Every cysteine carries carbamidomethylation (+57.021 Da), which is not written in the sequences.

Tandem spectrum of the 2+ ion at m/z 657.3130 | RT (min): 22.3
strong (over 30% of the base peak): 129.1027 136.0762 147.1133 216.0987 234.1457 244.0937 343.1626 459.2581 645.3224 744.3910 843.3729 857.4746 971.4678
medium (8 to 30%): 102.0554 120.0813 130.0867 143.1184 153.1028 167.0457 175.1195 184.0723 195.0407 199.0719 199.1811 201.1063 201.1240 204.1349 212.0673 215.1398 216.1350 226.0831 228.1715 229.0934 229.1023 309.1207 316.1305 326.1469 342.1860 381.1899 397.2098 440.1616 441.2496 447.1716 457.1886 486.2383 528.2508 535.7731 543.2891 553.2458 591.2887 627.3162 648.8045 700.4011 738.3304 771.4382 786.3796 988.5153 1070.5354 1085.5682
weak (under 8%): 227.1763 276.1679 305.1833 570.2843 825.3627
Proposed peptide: NEVKWEMYSK (high)
Modified residues: none; Molecular formula: C59H88N14O18S; Calculated mass: 1312.6122 Da; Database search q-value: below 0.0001; Neutral mass: 1312.611 Da
What each peak is:
  102.0554 imm(E)
  129.1027 y1-H2O
  130.0867 y1-NH3
  136.0762 imm(Y)
  147.1133 y1
  216.0987 a2
  216.1350 y2-H2O
  226.0831 b2-H2O
  228.1715 internal VK
  234.1457 y2
  244.0937 b2
  316.1305 internal WE
  343.1626 b3
  397.2098 y3
  447.1716 internal WEM
  486.2383 y7(2+)
  528.2508 y4
  535.7731 y8(2+)
  591.2887 y9-H2O(2+)
  648.8045 precursor-NH3(2+)
  786.3796 b6
  825.3627 y6-H2O
  843.3729 y6
  971.4678 y7
  1070.5354 y8
Probable second peptide in the scan: NNPMLVGEPGTGK, charge 2, m/z 657.33; its peaks: y2 204.1349, b2 229.0934, y3 305.1833, b3 326.1469, b4 457.1886, y5 459.2581, y7 645.3224, y8 744.3910, y9 857.4746, y10 988.5153, y11 1085.5682

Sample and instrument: The sample: organism: mouse cecal microbiota; treatment: 100% U-13C glucose labelling; medium: deoxygenated M9 medium with 0.3 g/L sodium thioglycolate; setting: anaerobic incubation. The peptides come from proteins digested with trypsin. The spectra come from Orbitrap Fusion Lumos, and fragmentation was by HCD.